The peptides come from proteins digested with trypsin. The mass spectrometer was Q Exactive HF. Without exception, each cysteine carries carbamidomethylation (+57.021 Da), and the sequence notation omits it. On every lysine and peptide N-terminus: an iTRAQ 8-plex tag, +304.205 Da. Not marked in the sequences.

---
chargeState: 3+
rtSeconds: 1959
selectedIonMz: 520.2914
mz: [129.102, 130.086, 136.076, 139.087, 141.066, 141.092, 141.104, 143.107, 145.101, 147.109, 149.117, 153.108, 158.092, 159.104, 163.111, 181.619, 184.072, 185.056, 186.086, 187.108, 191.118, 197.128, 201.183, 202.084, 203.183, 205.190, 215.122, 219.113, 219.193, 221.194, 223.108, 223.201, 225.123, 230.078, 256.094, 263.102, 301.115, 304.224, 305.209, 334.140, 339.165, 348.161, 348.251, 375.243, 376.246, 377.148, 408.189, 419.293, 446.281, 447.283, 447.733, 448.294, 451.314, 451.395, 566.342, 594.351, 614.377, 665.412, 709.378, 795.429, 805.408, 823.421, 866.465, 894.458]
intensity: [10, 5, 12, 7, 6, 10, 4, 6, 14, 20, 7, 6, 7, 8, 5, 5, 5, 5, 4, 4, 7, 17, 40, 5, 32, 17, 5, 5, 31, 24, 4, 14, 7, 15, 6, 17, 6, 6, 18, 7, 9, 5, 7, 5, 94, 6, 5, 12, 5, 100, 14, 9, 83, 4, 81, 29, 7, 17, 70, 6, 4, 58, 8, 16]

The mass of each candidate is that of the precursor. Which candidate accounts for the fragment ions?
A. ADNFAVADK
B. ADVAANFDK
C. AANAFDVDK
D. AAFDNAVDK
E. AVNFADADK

Chosen: D (AAFDNAVDK).

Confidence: 99%
Peak annotations: NA-CO internal = 158.092, NA internal = 186.086, AF-CO internal = 191.118, AF internal = 219.113, DN internal = 230.078, FD internal = 263.102, DNA internal = 301.115, whole tag = 305.209, AFD internal = 334.140, a1 = 348.251, b1 = 376.246, a2 = 419.293, b2 = 447.283, y1 = 451.314, y2 = 566.342, b3 = 594.351, y3 = 665.412, b4 = 709.378, a5 = 795.429, b5-H2O = 805.408, b5 = 823.421, a6 = 866.465, b6 = 894.458